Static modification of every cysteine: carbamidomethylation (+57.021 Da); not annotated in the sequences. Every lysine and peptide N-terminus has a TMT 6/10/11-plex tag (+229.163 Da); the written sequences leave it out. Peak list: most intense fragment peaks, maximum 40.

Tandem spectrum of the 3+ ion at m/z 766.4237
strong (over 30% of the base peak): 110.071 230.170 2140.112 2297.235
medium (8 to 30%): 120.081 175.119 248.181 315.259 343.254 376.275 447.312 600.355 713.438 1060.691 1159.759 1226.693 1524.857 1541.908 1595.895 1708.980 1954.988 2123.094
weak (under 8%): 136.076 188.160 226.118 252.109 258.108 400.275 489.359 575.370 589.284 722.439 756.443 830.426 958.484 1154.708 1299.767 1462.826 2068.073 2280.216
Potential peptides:
1) LGAELIREDIQGALHNYR (99%)
Modified residues: only the fixed ones
Theoretical neutral mass: 2296.2491 Da
Error: +0.1 ppm
Matched intensity: 44%
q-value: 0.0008
Protein match: Epidermal growth factor receptor kinase substrate 8-like protein 1 (EPS8L1, Q8TE68)
Taxon: Homo sapiens
Peaks accounted for: {"175.119": "y1", "589.284": "y4", "830.426": "y7", "958.484": "y8", "343.254": "b1", "400.275": "b2", "600.355": "b4", "713.438": "b5", "1226.693": "b9", "1524.857": "b12", "1595.895": "b13", "1708.980": "b14", "315.259": "a1", "258.108": "internal-GAE", "110.071": "imm. H", "136.076": "imm. Y", "230.170": "tag ion"}

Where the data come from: Material from Homo sapiens was analysed. Conditions of this sample: material: esophageal biopsy; multiplexed: Barrett's esophagus, paired adjacent normal and non-Barrett's control biopsies. The proteins had been digested by trypsin. Which instrument? Q Exactive HF-X. The peak lists were processed by MaxQuant, which moves fragments of known charge to their 1+ m/z.